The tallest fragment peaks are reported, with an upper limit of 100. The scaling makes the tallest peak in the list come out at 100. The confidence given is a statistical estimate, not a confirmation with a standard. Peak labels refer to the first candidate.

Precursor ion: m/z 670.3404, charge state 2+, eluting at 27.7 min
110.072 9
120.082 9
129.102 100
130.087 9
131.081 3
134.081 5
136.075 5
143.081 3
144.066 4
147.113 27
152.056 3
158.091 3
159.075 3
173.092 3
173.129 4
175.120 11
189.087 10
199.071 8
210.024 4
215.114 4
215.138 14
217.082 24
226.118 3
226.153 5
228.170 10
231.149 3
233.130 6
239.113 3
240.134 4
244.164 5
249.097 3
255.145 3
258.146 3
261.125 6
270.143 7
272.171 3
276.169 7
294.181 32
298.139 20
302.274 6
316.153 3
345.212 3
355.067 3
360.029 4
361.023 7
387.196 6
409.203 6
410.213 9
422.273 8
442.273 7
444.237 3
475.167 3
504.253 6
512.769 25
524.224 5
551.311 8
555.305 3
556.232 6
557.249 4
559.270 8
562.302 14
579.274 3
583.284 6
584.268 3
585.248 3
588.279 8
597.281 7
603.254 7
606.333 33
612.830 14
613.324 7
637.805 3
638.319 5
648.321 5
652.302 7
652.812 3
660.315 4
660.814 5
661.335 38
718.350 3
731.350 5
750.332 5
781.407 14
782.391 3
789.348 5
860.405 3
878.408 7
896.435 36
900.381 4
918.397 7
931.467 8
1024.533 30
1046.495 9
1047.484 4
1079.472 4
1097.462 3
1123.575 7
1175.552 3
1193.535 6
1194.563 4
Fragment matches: [(120.08, "immonium F"), (129.10, "y1-H2O"), (130.09, "y1-NH3"), (147.11, "y1"), (189.09, "a2"), (199.07, "b2-H2O"), (217.08, "b2"), (228.17, "VK internal"), (240.13, "EK-H2O internal"), (258.15, "EK internal"), (276.17, "y2-H2O"), (294.18, "y2"), (298.14, "b3-H2O"), (316.15, "b3"), (422.27, "y3"), (444.24, "b4"), (475.17, "DTEE internal"), (504.25, "y8-NH3++"), (512.77, "y8++"), (551.31, "y4"), (559.27, "b5"), (562.30, "y9++"), (588.28, "b10-H2O++"), (597.28, "b10++"), (612.83, "y10++"), (660.32, "b6"), (661.34, "precursor-H2O++"), (781.41, "y6"), (789.35, "b7"), (896.44, "y7"), (900.38, "b8-H2O"), (918.40, "b8"), (1024.53, "y8"), (1046.50, "b9"), (1175.55, "b10-H2O")]
Best hit: DTVKDTEEKFK (prob. 0.99)
Mods: none; Chemical formula: C58H94N14O22; Calculated monoisotopic mass: 1338.6667 Da; Mass error: -0.3 ppm; Species: Ectocarpus siliculosus; Observed mass: 1338.666 Da; Residues the ladder does not order: none

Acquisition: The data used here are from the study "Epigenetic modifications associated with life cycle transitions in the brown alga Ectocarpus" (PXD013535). In terms of species, the sample is from Ectocarpus siliculosus. Experimental condition: strain: Ec32; material: histones from isolated nuclei; extract: acid-extracted histones, SDS-PAGE gel band, protease digest. The digest was prepared with trypsin. Mass spectrometer Q Exactive HF-X, fragmentation HCD.